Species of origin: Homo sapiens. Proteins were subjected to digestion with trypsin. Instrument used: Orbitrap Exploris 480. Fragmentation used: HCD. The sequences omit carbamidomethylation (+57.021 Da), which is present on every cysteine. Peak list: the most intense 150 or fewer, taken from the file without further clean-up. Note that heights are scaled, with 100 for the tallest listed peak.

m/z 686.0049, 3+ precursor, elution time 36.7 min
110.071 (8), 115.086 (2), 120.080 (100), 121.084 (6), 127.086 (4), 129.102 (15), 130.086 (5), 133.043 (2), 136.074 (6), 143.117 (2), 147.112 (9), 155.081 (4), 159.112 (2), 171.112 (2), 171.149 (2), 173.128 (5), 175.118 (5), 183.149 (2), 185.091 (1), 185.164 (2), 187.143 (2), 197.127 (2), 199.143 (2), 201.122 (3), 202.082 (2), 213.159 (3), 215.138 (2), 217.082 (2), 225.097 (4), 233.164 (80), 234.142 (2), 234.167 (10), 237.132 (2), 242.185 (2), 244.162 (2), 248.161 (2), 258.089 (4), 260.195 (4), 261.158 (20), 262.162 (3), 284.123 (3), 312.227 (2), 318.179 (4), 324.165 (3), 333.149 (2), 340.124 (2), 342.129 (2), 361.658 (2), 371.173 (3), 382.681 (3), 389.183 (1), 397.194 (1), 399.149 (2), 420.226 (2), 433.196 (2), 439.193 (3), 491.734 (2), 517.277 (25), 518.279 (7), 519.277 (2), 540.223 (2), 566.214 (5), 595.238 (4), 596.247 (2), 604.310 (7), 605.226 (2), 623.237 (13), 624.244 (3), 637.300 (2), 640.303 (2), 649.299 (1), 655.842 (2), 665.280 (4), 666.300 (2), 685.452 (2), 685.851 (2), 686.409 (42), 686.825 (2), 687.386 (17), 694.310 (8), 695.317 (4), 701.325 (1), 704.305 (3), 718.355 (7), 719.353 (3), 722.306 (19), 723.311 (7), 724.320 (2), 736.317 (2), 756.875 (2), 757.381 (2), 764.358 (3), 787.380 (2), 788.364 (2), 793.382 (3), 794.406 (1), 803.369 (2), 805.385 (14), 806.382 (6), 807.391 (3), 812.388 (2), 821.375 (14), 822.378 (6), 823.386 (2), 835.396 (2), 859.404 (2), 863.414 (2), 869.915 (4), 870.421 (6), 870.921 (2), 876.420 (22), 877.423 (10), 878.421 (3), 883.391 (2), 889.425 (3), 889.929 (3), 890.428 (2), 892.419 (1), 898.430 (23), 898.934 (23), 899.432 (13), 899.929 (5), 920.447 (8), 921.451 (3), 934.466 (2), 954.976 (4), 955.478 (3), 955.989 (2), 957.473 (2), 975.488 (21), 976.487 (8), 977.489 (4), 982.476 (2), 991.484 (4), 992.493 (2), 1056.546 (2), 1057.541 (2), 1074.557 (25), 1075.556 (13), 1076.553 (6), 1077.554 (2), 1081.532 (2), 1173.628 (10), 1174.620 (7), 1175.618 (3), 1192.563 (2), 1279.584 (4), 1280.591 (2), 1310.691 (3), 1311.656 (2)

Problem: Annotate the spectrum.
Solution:
120.080: imm(F)
233.164: a2
517.277: y4
1074.557: y10
898.430: y17^2
898.934: y17^2 isotope
876.420: y8
975.488: y9
261.158: b2
129.102: y1-H2O
805.385: y7
1075.556: y10 isotope
899.432: y17^2 2nd isotope
234.167: a2 isotope
1173.628: y11
877.423: y8 isotope
147.112: y1
110.071: imm(H)
976.487: y9 isotope
604.310: y5
518.279: y4 isotope
718.355: y6
121.084: imm(F) isotope
870.421: y16^2 isotope
806.382: y7 isotope
1076.553: y10 2nd isotope
130.086: y1-NH3
899.929: y17^2 3rd isotope
566.214: internal-PEDSH
869.915: y16^2
258.089: internal-PC
260.195: y2
127.086: internal-GP-CO
977.489: y9 2nd isotope
318.179: b3
225.097: internal-SH
954.976: y18^2
155.081: internal-GP
807.391: y7 2nd isotope
878.421: y8 2nd isotope
324.165: internal-SHV
1310.691: y12
371.173: internal-PCL
889.929: y17-H2O^2 isotope
889.425: y17-H2O^2
439.193: internal-DSHV
955.478: y18^2 isotope
719.353: y6 isotope
262.162: b2 isotope
284.123: internal-GPE
757.381: y14^2 isotope
883.391: b8
171.149: internal-VV-CO
890.428: y17-H2O^2 2nd isotope
342.129: internal-PED
870.921: y16^2 2nd isotope
420.226: y3
812.388: y15-H2O^2
399.149: internal-GPED
143.117: internal-LG-CO
1081.532: b10
171.112: internal-LG
202.082: internal-SN
133.043: imm(C(cam))
491.734: b9^2
1077.554: y10 3rd isotope
433.196: b8-H2O^2
242.185: y2-H2O
655.842: y12^2
340.124: internal-DSH
957.473: y9-H2O
788.364: y7-NH3
859.404: y8-NH3
199.143: internal-VV
1056.546: y10-H2O
1057.541: y10-H2O isotope
756.875: y14^2
787.380: y7-H2O
237.132: internal-HV
185.091: internal-SP
701.325: y6-NH3

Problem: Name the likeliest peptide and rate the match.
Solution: FLGPEDSHVVVASNSPCLK, probability 99%

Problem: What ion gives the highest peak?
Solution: m/z 120.080, ion imm(F), the immonium ion of phenylalanine.

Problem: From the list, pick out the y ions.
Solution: y1, y2, y3, y4, y5, y6, y7, y8, y9, y10, y11, y12, y14, y16, y17 and y18.

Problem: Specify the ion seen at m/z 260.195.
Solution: The m/z 260.195 peak is y2, meaning the last 2 residues (LK), charge 1+.